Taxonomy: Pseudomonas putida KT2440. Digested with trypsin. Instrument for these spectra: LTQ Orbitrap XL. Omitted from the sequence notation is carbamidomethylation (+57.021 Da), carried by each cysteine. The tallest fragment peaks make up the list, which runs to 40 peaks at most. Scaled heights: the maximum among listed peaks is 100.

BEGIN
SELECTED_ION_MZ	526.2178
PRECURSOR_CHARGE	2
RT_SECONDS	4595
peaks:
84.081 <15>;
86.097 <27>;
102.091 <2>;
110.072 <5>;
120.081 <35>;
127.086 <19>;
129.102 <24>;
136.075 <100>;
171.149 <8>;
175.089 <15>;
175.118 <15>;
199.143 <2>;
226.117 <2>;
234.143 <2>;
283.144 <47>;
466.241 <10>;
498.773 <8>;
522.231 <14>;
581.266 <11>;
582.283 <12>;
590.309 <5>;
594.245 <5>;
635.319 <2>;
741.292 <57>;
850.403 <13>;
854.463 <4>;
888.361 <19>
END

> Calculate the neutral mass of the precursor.
1050.421 Da, which is the difference m/z − 1.00728 multiplied by 2.

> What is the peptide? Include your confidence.
YFCDQYR (very high)

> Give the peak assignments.
y1 at 175.12; y3 at 466.24; y4 at 581.27; y5 at 741.29; y6 at 888.36; a2 at 283.14; imm. F at 120.08; imm. Y at 136.08

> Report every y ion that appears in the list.
y1, y3, y4, y5 and y6.

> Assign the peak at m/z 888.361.
m/z 888.361: y6, the last 6 residues (FCDQYR), charge 1+.

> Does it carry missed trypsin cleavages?
It has none.

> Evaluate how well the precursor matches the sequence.
The theoretical m/z is 526.2187, which gives an error of -1.8 ppm.